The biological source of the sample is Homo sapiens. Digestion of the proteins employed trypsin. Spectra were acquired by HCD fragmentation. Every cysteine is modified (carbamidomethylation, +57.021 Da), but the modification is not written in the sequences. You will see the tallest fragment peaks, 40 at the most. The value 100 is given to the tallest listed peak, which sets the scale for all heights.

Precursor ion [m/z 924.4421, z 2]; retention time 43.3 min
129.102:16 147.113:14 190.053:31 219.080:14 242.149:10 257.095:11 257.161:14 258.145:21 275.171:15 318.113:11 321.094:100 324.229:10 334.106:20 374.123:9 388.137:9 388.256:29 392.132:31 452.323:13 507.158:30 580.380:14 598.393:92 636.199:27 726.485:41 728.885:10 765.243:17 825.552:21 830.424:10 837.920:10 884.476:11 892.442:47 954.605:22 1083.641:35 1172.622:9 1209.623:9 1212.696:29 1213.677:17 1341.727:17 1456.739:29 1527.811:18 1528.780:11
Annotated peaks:
- y1 +K, 147.113
- y2 +Q, 275.171
- y3 +L, 388.256
- y5 +PI, 598.393
- y6 +K, 726.485
- y7 +V, 825.552
- y8 +E, 954.605
- y9 +E, 1083.641
- y10 +E, 1212.696
- y11 +E, 1341.727
- y12 +D, 1456.739
- y12^2, 728.885
- y13 +A, 1527.811
- y14^2 +M(+15.99), 837.920
- b2 +(+42.01)-MM(+15.99), 321.094
- b3 +A, 392.132
- b4 +D, 507.158
- b5 +E, 636.199
- b6 +E, 765.243
- y1-18, 129.102
- y2-18, 257.161
- y2-17, 258.145
- b2-64, 257.095
- b3-18, 374.123
- prec-64^2, 892.442
- int. M(+15.99)A, 219.080
- int. LQ, 242.149
- int. PIL, 324.229
- int. M(+15.99)AD, 334.106
- int. EEE, 388.137
- int. KPIL, 452.323
Best match: (+42.01)-MM(+15.99)ADEEEEVKPILQK
Confidence: 65%
Could also be: (+42.01)-M(+15.99)MADEEEEVKPILQK (35%)
The doubt is over which residue is modified.
From protein: Tetratricopeptide repeat protein 5 (TTC5, Q8N0Z6)
Protein's organism: Homo sapiens